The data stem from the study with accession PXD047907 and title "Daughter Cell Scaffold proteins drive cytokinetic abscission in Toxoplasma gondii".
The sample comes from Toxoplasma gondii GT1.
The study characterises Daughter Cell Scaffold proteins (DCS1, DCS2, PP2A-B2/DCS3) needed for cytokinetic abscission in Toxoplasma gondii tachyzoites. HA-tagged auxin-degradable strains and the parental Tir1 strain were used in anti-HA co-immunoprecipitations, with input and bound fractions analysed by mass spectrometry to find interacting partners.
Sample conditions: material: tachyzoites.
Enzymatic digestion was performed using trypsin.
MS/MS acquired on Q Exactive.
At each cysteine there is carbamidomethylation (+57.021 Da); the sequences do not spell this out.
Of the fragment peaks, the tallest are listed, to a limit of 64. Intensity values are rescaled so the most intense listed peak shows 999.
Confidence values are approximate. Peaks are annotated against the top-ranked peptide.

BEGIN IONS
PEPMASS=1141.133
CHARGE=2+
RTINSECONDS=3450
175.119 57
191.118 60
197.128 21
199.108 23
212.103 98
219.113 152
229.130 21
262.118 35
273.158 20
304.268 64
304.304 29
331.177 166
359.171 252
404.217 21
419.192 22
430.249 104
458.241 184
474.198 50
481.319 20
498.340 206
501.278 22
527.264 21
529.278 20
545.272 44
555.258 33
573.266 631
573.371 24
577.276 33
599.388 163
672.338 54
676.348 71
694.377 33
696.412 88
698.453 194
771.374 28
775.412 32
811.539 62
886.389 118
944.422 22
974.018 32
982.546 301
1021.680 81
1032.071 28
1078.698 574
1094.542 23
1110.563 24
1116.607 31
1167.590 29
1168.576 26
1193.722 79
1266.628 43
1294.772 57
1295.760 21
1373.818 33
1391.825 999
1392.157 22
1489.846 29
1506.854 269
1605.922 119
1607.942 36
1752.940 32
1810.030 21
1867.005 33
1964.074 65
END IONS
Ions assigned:
  1391.825 y13
  573.266 internal-PGGFVD
  1078.698 y10
  982.546 y19++
  1506.854 y14
  359.171 internal-PGGF
  498.340 y4
  698.453 y6
  458.241 internal-PGGFV
  599.388 y5
  219.113 b2
  1605.922 y15
  212.103 internal-PGG
  696.412 y13++
  1021.680 y9
  1193.722 y11
  676.348 b7
  1964.074 y19
  811.539 y7
  191.118 a2
  175.119 y1
  1294.772 y12
  262.118 internal-GGF
  1373.818 y13-H2O
  775.412 b8
  1032.071 y20++
  199.108 internal-PT
  419.192 internal-GFVD
  1810.030 y17
  197.128 internal-VP
  481.319 y4-NH3
  529.278 b6
Best candidate: FAVPGGFVDPTDGPLIVTPILR - 0.99
Mods: none
Molecular formula: C108H169N25O29
Calculated monoisotopic mass: 2280.2518 Da
Backbone bonds with an ion: 16 of 21
Source protein: Nudix-type motif 9 isoform a family protein (TGGT1_247220, S7V1E9)
Position in protein: 367-388
Organism: Toxoplasma gondii
Measured neutral mass: 2280.251 Da
Order taken from the database: F1-A2, P4-G5, P14-L15, P19-L21